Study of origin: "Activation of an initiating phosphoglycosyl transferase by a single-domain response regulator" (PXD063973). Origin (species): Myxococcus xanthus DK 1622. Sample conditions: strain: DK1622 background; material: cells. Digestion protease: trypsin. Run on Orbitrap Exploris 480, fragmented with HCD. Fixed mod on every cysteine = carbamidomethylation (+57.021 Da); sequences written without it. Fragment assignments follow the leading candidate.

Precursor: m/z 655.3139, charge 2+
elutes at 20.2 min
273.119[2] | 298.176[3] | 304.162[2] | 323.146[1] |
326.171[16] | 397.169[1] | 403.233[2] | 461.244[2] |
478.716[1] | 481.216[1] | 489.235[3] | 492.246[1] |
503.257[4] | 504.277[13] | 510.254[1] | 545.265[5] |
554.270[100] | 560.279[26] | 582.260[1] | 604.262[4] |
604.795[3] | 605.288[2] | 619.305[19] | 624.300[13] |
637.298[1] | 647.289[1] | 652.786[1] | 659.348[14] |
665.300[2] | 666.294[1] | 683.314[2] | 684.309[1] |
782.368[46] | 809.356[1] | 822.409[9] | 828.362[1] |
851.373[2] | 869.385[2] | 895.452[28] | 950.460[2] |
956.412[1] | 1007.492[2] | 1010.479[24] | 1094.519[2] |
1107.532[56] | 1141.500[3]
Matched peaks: y2+ +ER (304.16), y3+ +V (403.23), y4+ +T (504.28), y5+ +D (619.31), y6+ +Y (782.37), y7+ +I (895.45), y8+ +D (1010.48), y9+ +P (1107.53), y9++ (554.27), y10++ +T (604.80), y9-H2O++ (545.27), b4-H2O+ (397.17), b5-H2O+ (510.25), internal-PDI (326.17), internal-PDIY (489.24), internal-PDIYD (604.26)
Rank 1: TTPDIYDTVER
Confidence in the match: 99%
Chemical formula: C56H88N14O22; Calculated monoisotopic mass: 1308.6198 Da; Bonds covered: 9 of 10; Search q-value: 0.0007; Source protein: 4-hydroxyphenylpyruvate dioxygenase (hppD, Q1D8M0); Taxon: Myxococcus xanthus; Measured neutral mass: 1308.613 Da; Order taken from the database: E10-R11